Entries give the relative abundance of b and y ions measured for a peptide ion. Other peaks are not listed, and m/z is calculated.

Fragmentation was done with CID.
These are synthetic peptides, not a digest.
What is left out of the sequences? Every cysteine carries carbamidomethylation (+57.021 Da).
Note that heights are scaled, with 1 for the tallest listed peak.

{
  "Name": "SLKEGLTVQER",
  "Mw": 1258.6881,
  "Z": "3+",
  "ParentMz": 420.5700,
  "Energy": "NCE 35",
  "Mz": [729.414,632.336,628.366,543.295,531.289,530.293,515.282,478.774,432.220,414.745,401.725,373.214,365.211,329.218,316.672,314.687,304.162,266.148,216.614,201.123,175.119],
  "abundance": [0.060,0.060,0.090,0.030,0.140,0.240,0.020,0.060,0.360,1.000,0.120,0.020,0.100,0.060,0.150,0.030,0.070,0.070,0.030,0.060,0.010],
  "ion": ["b7","y5","b6","b10^2+","y4","y9^2+","b5","b9^2+","y3","b8^2+","y7^2+","y6^2+","b7^2+","b3","y5^2+","b6^2+","y2","y4^2+","y3^2+","b2","y1"]
}

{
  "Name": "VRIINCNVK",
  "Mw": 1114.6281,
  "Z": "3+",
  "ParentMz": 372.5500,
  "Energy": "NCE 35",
  "Mz": [634.298,596.388,520.255,508.787,485.269,482.345,435.734,430.737,378.713,369.261,360.224,317.652,298.698,260.631,256.177,246.181,241.676,185.134,147.113],
  "abundance": [1.000,0.135,0.919,0.297,0.108,0.432,0.135,0.108,0.027,0.027,0.270,0.487,0.676,0.243,0.432,0.135,0.270,0.027,0.189],
  "ion": ["y5","b5","y4","y8^2+","b8^2+","b4","b7^2+","y7^2+","b6^2+","b3","y3","y5^2+","b5^2+","y4^2+","b2","y2","b4^2+","b3^2+","y1"]
}

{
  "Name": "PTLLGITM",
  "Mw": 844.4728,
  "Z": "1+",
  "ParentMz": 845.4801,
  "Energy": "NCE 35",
  "Mz": [748.427,696.429,647.380,595.381,534.296,482.297,425.276,364.190,312.192,251.106],
  "abundance": [0.010,0.550,0.090,1.000,0.120,0.370,0.160,0.010,0.070,0.020],
  "ion": ["y7","b7","y6","b6","y5","b5","b4","y3","b3","y2"]
}

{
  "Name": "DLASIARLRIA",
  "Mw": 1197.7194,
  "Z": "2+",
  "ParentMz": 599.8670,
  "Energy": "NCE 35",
  "Mz": [840.494,727.410,699.462,571.309,555.343,542.353,498.801,485.811,472.324,450.293,387.187,359.240,300.155,229.118],
  "abundance": [0.010,0.030,0.020,0.010,0.050,1.000,0.170,0.040,0.040,0.030,0.010,0.010,0.020,0.040],
  "ion": ["b8","b7","y6","b6","b10^2+","y10^2+","b9^2+","y9^2+","y4","y8^2+","b4","y3","b3","b2"]
}

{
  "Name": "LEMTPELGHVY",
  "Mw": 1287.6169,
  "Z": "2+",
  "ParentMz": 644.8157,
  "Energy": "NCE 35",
  "Mz": [1175.540,1107.550,1046.498,1008.482,915.457,871.423,814.409,717.357,701.317,588.314,554.279,523.752,504.745,475.222,458.232,418.208,407.708,374.174,294.661,281.150,243.134],
  "abundance": [0.010,0.090,0.430,0.020,0.230,0.020,1.000,0.020,0.030,0.090,0.460,0.620,0.030,0.350,0.030,0.040,0.100,0.060,0.020,0.010,0.230],
  "ion": ["y10","b10","y9","b9","y8","b8","y7","y6","b6","y5","b10^2+","y9^2+","b9^2+","b4","y8^2+","y3","y7^2+","b3","y5^2+","y2","b2"]
}

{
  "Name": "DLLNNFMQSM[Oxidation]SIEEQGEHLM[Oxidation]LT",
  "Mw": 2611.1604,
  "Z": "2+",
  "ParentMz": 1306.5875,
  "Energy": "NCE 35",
  "Mz": [1982.847,1895.818,1853.804,1796.783,1764.778,1668.724,1636.719,1549.687,1539.682,1410.639,1402.652,1315.620,1249.074,1247.058,1210.523,1202.536,1192.532,1190.516,1135.990,1116.999,1078.969,1073.493,1063.488,1060.457,1021.947,976.456,948.413,944.451,882.893,848.397,818.863,816.392,759.371,717.357,701.830,658.314,630.328,570.288,493.269,456.245],
  "abundance": [0.050,0.280,0.010,0.120,0.230,0.090,0.670,0.240,0.140,0.180,0.500,0.060,0.100,0.500,0.130,1.000,0.310,0.250,0.210,0.080,0.040,0.410,0.130,0.030,0.020,0.170,0.050,0.140,0.020,0.120,0.040,0.430,0.040,0.210,0.020,0.010,0.100,0.070,0.020,0.020],
  "ion": ["b17","y16","b16","b15","y15","b14","y14","y13","b13","b12","y12","y11","y21^2+","b21^2+","b10","y10","y20^2+","b20^2+","y19^2+","b19^2+","y18^2+","y9","b9","b18^2+","y17^2+","b8","y16^2+","y8","y15^2+","b7","y14^2+","y7","y6","b6","y12^2+","y11^2+","y5","b5","y4","b4"]
}

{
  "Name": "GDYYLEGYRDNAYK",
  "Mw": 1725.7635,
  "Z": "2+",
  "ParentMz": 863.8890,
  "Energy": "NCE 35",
  "Mz": [1580.665,1417.602,1391.659,1346.565,1232.522,1228.596,1117.495,1115.512,986.469,961.394,929.448,835.378,798.330,790.836,777.865,766.384,741.309,709.305,696.333,673.786,614.801,612.266,610.283,559.251,558.259,499.182,495.256,381.213,336.119,310.176],
  "abundance": [0.160,0.220,0.020,0.040,0.230,0.120,0.070,0.240,0.380,0.030,0.050,0.050,0.030,0.020,1.000,0.080,0.060,0.060,0.110,0.010,0.080,0.040,0.070,0.020,0.030,0.030,0.090,0.020,0.040,0.060],
  "ion": ["b13","b12","y11","b11","b10","y10","b9","y9","y8","b8","y7","y13^2+","b7","b13^2+","y12^2+","y6","b6","b12^2+","y11^2+","b11^2+","y10^2+","b5","y5","b9^2+","y9^2+","b4","y4","y3","b3","y2"]
}

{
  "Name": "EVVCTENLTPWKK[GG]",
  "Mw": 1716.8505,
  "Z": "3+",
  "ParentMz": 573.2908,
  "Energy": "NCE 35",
  "Mz": [1046.482,945.435,832.351,773.430,745.377,695.843,672.383,615.828,565.304,500.782,488.217,389.251,387.219,336.695,261.156,229.118],
  "abundance": [0.020,0.030,0.020,0.040,0.210,1.000,0.380,0.190,0.030,0.050,0.030,0.020,0.100,0.280,0.020,0.010],
  "ion": ["b9","b8","b7","y5","y11^2+","y10^2+","y4","y9^2+","y8^2+","y7^2+","b4","y2","y5^2+","y4^2+","y1","b2"]
}

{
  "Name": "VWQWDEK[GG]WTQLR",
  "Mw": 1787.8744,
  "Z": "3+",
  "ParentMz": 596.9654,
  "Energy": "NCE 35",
  "Mz": [1086.500,945.526,845.410,844.362,807.889,752.371,751.347,715.320,703.389,688.341,687.317,636.793,543.754,537.788,517.309,473.267,416.262,414.214,352.198,288.203,286.155,259.158,175.119],
  "abundance": [0.040,0.020,0.380,0.080,0.020,0.890,0.040,0.080,0.350,1.000,0.060,0.110,0.150,0.150,0.390,0.170,0.160,0.200,0.070,0.070,0.440,0.040,0.010],
  "ion": ["b7","y6","y11^2+","b6","b11^2+","y10^2+","b10^2+","b5","y5","y9^2+","b9^2+","b8^2+","b7^2+","y7^2+","y4","y6^2+","y3","b3","y5^2+","y2","b2","y4^2+","y1"]
}

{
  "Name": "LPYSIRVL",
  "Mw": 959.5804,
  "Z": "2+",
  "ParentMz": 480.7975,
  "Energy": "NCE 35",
  "Mz": [847.504,829.493,750.451,730.425,587.388,500.355,461.239,424.255,415.250,387.271,375.729,374.207,365.716,250.681,211.144],
  "abundance": [0.060,0.040,0.300,0.010,0.170,0.080,0.020,1.000,0.170,0.040,0.100,0.040,0.030,0.010,0.070],
  "ion": ["y7","b7","y6","b6","y5","y4","b4","y7^2+","b7^2+","y3","y6^2+","b3","b6^2+","y4^2+","b2"]
}